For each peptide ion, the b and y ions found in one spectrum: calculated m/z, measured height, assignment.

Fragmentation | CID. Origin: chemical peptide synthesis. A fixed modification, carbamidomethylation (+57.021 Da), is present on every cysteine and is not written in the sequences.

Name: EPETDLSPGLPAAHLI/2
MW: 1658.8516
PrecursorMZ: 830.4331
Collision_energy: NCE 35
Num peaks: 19
382.245 2 y3
453.282 2 y4
544.827 2 y11²⁺
621.372 64 y6
652.864 2 y13²⁺
685.304 4 b6
708.344 5 b14²⁺
717.385 1 y14²⁺
734.456 3 y7
764.886 7 b15²⁺
765.912 2 y15²⁺
772.336 8 b7
791.477 6 y8
888.530 100 y9
975.562 38 y10
1039.494 8 b10
1088.646 8 y11
1203.673 4 y12
1304.721 2 y13

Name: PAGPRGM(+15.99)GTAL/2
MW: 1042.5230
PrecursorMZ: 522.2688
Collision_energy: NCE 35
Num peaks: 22
169.097 6 b2
203.139 9 y2
226.119 5 b3
240.140 3 b5²⁺
342.168 4 b7²⁺
361.208 3 y4
370.679 3 b8²⁺
421.203 30 b9²⁺
438.224 27 y9²⁺
456.721 100 b10²⁺
473.742 11 y10²⁺
479.272 14 b5
508.244 6 y5
536.294 3 b6
565.265 3 y6
683.329 10 b7
740.351 3 b8
818.419 6 y8
841.398 12 b9
875.440 33 y9
912.436 12 b10
946.477 7 y10

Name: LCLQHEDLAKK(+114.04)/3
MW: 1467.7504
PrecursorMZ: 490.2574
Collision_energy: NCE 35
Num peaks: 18
274.122 12 b2
326.665 1 b5²⁺
387.206 2 b3
389.251 3 y2
391.187 4 b6²⁺
448.700 4 b7²⁺
460.288 8 y3
477.754 14 y7²⁺
505.242 1 b8²⁺
541.783 6 y8²⁺
573.372 4 y4
598.325 100 y9²⁺
652.324 1 b5
678.340 56 y10²⁺
688.399 4 y5
817.441 2 y6
896.393 2 b7
954.500 2 y7

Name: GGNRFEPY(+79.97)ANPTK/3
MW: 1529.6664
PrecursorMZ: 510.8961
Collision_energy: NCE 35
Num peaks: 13
331.156 3 b6²⁺
345.213 2 y3
379.683 2 b7²⁺
385.194 2 b4
435.691 100 y7²⁺
459.256 1 y4
501.197 2 b8²⁺
530.293 2 y5
532.263 3 b5
536.716 1 b9²⁺
661.305 34 b6
773.323 1 y6
870.376 5 y7

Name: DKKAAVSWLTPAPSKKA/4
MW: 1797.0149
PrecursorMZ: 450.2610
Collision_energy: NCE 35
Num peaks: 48
201.127 3 y6³⁺
218.150 3 y2
233.478 1 y7³⁺
244.129 2 b2
257.653 2 b5²⁺
265.668 45 y5²⁺
267.161 3 y8³⁺
301.187 1 y6²⁺
304.855 3 y9³⁺
307.187 8 b6²⁺
333.859 1 b9³⁺
346.245 3 y3
349.713 62 y7²⁺
350.703 8 b7²⁺
366.882 5 y10³⁺
367.541 24 b10³⁺
372.224 3 b3
395.892 11 y11³⁺
400.237 35 y8²⁺
423.571 12 b12³⁺
428.915 6 y12³⁺
433.277 16 y4
443.261 6 b4
456.779 12 y9²⁺
476.273 2 y14³⁺
484.933 3 b14³⁺
500.285 31 b9²⁺
514.298 6 b5
518.972 6 y15³⁺
527.631 4 b15³⁺
530.330 100 y5
549.819 21 y10²⁺
550.809 60 b10²⁺
561.670 2 y16³⁺
570.330 8 b16³⁺
593.335 34 y11²⁺
599.335 7 b11²⁺
601.367 8 y6
613.367 15 b6
634.854 21 b12²⁺
642.869 7 y12²⁺
683.380 2 b13²⁺
698.420 31 y7
700.399 7 b7
713.906 3 y14²⁺
726.896 4 b14²⁺
799.467 2 y8
886.478 1 b8

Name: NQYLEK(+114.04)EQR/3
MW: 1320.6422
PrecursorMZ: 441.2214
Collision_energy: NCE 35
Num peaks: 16
175.119 3 y1
243.109 20 b2
303.178 11 y2
337.683 26 y4²⁺
402.204 22 y5²⁺
406.172 11 b3
432.220 19 y3
458.746 23 y6²⁺
510.243 2 b7²⁺
519.256 6 b4
540.278 100 y7²⁺
574.273 2 b8²⁺
604.307 15 y8²⁺
648.299 7 b5
674.358 2 y4
803.401 2 y5

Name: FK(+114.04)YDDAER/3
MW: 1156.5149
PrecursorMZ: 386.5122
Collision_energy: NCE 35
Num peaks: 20
175.119 8 y1
188.103 8 y3²⁺
195.610 4 b2²⁺
245.616 8 y4²⁺
277.142 4 b3²⁺
303.130 3 y5²⁺
304.162 58 y2
334.656 24 b4²⁺
375.199 100 y3
390.214 6 b2
392.169 2 b5²⁺
427.688 20 b6²⁺
490.226 32 y4
492.209 2 b7²⁺
505.731 4 y7²⁺
553.277 4 b3
605.253 9 y5
668.304 8 b4
768.316 5 y6
783.331 8 b5

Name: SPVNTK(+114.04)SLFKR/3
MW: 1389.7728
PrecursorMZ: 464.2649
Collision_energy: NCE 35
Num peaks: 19
175.119 2 y1
185.092 7 b2
282.187 1 y4²⁺
284.160 6 b3
303.214 3 y2
325.703 2 y5²⁺
371.198 1 b6²⁺
398.203 3 b4
414.714 1 b7²⁺
446.772 15 y6²⁺
450.282 9 y3
497.296 16 y7²⁺
499.251 1 b5
554.317 100 y8²⁺
563.366 3 y4
603.851 74 y9²⁺
608.838 3 b10²⁺
650.398 7 y5
652.378 17 y10²⁺

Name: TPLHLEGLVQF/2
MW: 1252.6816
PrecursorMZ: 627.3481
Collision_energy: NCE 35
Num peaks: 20
294.145 14 y2
393.213 9 y3
431.245 5 b8²⁺
449.251 2 b4
471.756 8 y8²⁺
480.779 21 b9²⁺
506.297 2 y4
528.298 2 y9²⁺
544.809 100 b10²⁺
562.335 5 b5
563.319 5 y5
576.824 3 y10²⁺
691.377 9 b6
692.361 4 y6
748.399 3 b7
805.445 1 y7
861.483 39 b8
942.504 7 y8
960.551 52 b9
1088.610 10 b10

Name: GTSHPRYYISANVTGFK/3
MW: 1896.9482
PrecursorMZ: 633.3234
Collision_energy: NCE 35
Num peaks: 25
318.664 3 b6²⁺
351.203 3 y3
383.167 5 b4
412.219 2 y8²⁺
452.250 5 y4
468.761 2 y9²⁺
481.728 12 b8²⁺
538.270 19 b9²⁺
581.786 8 b10²⁺
617.304 4 b11²⁺
665.362 10 y6
674.326 6 b12²⁺
709.875 3 y12²⁺
723.860 4 b13²⁺
736.399 8 y7
758.401 100 y13²⁺
774.384 3 b14²⁺
802.894 5 b15²⁺
823.431 26 y8
826.931 9 y14²⁺
870.447 18 y15²⁺
876.429 5 b16²⁺
936.515 6 y9
962.448 4 b8
1075.532 2 b9

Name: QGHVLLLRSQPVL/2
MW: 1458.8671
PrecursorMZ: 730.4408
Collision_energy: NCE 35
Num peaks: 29
231.170 1 y2
323.146 6 b3
328.223 41 y3
350.211 2 y6²⁺
422.215 9 b4
456.282 3 y4
459.288 1 b8²⁺
463.295 2 y8²⁺
502.804 6 b9²⁺
519.837 3 y9²⁺
535.299 16 b5
543.314 5 y5
566.833 17 b10²⁺
569.371 2 y10²⁺
615.359 19 b11²⁺
637.901 76 y11²⁺
648.383 21 b6
664.893 100 b12²⁺
666.411 10 y12²⁺
699.415 36 y6
761.467 15 b7
812.499 40 y7
917.568 11 b8
925.583 40 y8
1004.600 8 b9
1038.667 54 y9
1132.659 61 b10
1137.735 18 y10
1274.794 3 y11